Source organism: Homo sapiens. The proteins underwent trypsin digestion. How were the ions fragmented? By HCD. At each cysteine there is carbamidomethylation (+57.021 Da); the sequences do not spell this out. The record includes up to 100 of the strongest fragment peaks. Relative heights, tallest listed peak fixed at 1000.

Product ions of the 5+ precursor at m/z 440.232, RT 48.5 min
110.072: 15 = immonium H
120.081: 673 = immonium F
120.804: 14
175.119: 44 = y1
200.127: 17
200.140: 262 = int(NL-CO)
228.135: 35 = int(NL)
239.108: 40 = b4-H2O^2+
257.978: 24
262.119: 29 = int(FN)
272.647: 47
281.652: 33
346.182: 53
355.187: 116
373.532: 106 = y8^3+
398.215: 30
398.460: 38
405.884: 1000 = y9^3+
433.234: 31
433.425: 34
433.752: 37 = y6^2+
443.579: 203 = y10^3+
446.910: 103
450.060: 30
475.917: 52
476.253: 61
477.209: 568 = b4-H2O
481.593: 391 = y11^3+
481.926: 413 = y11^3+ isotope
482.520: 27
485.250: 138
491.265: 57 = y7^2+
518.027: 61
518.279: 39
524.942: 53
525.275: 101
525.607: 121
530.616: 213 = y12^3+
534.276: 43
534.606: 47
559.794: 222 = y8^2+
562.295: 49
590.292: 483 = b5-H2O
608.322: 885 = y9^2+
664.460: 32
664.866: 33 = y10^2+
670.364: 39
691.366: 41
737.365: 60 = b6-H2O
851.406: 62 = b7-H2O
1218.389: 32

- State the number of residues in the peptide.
  The peptide has 17 residues.

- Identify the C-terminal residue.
  R = arginine.

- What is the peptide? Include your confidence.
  {"ELHDLFNLPHDRPYFKR": "almost certain"}